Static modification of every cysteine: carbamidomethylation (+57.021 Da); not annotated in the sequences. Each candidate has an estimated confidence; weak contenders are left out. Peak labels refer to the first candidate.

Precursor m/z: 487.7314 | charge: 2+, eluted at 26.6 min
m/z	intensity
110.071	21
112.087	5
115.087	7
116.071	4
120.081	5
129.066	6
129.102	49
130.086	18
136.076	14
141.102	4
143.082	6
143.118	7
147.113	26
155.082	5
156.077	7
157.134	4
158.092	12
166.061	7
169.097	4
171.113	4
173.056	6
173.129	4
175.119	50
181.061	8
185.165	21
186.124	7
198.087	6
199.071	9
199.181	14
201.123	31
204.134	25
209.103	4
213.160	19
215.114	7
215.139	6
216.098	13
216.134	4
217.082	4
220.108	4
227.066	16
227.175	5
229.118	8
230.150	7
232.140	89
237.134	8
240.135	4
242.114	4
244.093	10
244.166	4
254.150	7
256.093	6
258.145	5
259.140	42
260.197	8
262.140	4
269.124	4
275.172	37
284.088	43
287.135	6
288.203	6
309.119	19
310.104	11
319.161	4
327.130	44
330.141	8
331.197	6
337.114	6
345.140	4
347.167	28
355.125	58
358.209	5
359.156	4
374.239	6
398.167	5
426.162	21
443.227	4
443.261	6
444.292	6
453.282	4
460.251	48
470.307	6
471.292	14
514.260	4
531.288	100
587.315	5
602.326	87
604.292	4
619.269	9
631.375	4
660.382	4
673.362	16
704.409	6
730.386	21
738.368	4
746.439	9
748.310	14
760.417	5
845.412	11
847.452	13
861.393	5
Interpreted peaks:
112.087  imm R-NH3
115.087  AA-CO internal
129.066  GA internal
143.082  AA internal
158.092  y1-NH3
173.056  N(deam)G internal
175.119  y1
201.123  LD-CO internal
215.114  y2-NH3
217.082  a2
227.066  b2-H2O
229.118  LD internal
232.140  y2
244.093  N(deam)GA internal
284.088  b3-H2O
330.141  y3-NH3
347.167  y3
355.125  b4-H2O
426.162  b5-H2O
443.227  y4-NH3
460.251  y4
514.260  y5-NH3
531.288  y5
602.326  y6
673.362  y7
730.386  y8
845.412  y9
Best match: EN(deam)GAAALDGR
ID confidence: 0.99
Next best: none found
Modifications: deamidation on N2
Formula: C38H63N13O17
Precursor mass error: +1.8 ppm
Protein: Synaptojanin-2-binding protein (SYNJ2BP, P57105)
Location: 49-58
Residues the ladder does not order: none

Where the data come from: Biological source: Homo sapiens. The sample: clinical group: histologically normal; time: adult; material: heart; extract: SDS-PAGE gel protein fractionation; method: gel fractionation, LTQ Orbitrap Elite; fraction: 20. Digestion of the proteins employed trypsin. Fragmentation was done with HCD.